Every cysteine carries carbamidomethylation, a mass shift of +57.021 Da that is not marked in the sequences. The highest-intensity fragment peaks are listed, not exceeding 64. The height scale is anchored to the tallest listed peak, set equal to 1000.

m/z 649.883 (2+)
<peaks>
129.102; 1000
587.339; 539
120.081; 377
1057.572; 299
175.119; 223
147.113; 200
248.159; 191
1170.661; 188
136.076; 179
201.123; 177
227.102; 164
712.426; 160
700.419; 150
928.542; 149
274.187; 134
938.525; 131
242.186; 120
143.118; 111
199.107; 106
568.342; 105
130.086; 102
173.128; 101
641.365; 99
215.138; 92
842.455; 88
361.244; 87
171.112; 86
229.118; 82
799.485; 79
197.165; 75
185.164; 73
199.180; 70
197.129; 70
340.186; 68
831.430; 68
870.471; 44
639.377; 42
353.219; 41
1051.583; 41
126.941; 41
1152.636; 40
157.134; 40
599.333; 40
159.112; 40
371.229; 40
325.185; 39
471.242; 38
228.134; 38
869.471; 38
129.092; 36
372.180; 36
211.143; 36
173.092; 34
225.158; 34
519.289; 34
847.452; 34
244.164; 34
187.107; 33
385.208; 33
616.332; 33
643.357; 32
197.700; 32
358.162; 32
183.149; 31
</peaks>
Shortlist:
1) KLEEVIPELTK, almost certain
Chemical formula: C59H103N13O19 | Theoretical neutral mass: 1297.7493 Da | Bonds covered: 9 of 10 | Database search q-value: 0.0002 | Source protein: Malate dehydrogenase (MDH2, A0A2B4RQH9) | Protein positions: 318-328 | Species: Stylophora pistillata | Order taken from the database: P7-E8
Assigned peaks:
- 129.102: y1-H2O
- 130.086: y1-NH3
- 147.113: y1
- 225.158: b2-NH3
- 242.186: b2
- 248.159: y2
- 340.186: internal-IPE
- 353.219: b3-H2O
- 358.162: internal-EEV
- 361.244: y3
- 371.229: b3
- 471.242: internal-LEEV
- 587.339: y5
- 599.333: b5
- 641.365: prec-NH3 2+
- 700.419: y6
- 712.426: b6
- 799.485: y7
- 928.542: y8
- 938.525: b8
- 1051.583: b9
- 1057.572: y9
- 1152.636: b10
- 1170.661: y10

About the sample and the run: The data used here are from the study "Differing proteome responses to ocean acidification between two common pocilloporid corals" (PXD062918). Origin (species): Stylophora pistillata. Conditions of this sample: material: whole body tissue; treatment: seawater pCO2 ~940 ppm; time: 62 days; medium: seawater at 28 C; method: Q Exactive HF, label-free. Digestion protease: trypsin. Ion dissociation was performed by HCD.